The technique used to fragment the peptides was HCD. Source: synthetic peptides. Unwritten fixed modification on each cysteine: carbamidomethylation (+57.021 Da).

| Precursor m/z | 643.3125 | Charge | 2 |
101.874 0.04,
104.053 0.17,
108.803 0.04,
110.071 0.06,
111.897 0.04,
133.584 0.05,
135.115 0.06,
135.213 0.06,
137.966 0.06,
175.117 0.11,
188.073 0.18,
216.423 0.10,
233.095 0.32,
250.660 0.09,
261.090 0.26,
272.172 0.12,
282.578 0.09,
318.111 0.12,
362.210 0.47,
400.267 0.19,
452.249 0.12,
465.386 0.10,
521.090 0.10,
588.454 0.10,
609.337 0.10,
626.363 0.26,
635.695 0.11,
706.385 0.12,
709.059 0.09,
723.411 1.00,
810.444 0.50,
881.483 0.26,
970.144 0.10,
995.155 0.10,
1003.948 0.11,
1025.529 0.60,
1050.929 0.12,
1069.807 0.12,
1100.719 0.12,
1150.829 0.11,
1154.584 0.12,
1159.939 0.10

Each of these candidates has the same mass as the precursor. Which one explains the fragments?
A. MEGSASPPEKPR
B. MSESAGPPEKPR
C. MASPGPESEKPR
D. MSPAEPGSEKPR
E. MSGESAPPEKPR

Select A (MEGSASPPEKPR).

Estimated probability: 99%
Fragment matches:
  104.053 imm. M
  175.117 y1
  233.095 a2
  261.090 b2
  272.172 y2
  318.111 b3
  362.210 y6^2
  400.267 y3
  452.249 int PPEK
  609.337 y5-NH3
  626.363 y5
  706.385 y6-NH3
  723.411 y6
  810.444 y7
  881.483 y8
  1025.529 y10
  1154.584 y11